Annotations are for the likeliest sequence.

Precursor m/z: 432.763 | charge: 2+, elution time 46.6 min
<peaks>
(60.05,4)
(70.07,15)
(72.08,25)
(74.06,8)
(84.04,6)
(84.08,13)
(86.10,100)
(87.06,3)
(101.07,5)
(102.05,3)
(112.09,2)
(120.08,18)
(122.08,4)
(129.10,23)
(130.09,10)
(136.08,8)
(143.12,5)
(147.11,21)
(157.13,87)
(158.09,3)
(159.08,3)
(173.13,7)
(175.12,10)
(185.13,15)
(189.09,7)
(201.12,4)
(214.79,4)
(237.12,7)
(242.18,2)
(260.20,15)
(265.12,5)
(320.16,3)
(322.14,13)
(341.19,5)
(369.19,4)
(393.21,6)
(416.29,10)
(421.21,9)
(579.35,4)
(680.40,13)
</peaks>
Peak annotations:
y1	147.11
y2	260.20
y4	416.29
y5	579.35
y6	680.40
b2	185.13
y1-H2O	129.10
y1-NH3	130.09
y2-H2O	242.18
a2	157.13
int(TY-CO)	237.12
int(TY)	265.12
int(YGV)	320.16
int(TYG)	322.14
int(TYGV)	421.21
imm. V	72.08
imm. T	74.06
imm. K-NH3	84.08
imm. L/I	86.10
imm. Y	136.08
Possible identities:
1) AITYGVIK, probability 0.98
Mods: none; Formula: C41H69N9O11; Theoretical neutral mass: 863.5117 Da; Matched intensity: 76%; Backbone bonds with an ion: 5 of 7; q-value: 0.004; Source protein: fructose-bisphosphate aldolase (PANT1444_LOCUS12385, A0A7S0HSB7); Residues: 58-65; Observed mass: 863.511 Da; Stretches of unproven order: A1-I2, G5-V6

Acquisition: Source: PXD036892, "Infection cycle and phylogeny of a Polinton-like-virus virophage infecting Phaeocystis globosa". The study isolates and characterises a virophage (PgVV-14T) that co-infects the alga Phaeocystis globosa together with the giant virus PgV-14T. Proteomics was done on purified viral particles, a virophage-only lysate, and infected versus control cells at early, middle and late infection (4, 6 and 8 h). Viral lysates: SDS lysis, SDS-PAGE and in-gel trypsin digestion, 60 min gradient. Cells: SDS lysis, bead beating and sonication, S-Trap in-solution trypsin digestion, 120 min gradient. Nano-LC-MS/MS on Q Exactive Plus or HF, positive mode, data-dependent HCD. Conditions of this sample: method: Q Exactive HF. For digestion, trypsin was used. Fragment ions were generated by HCD.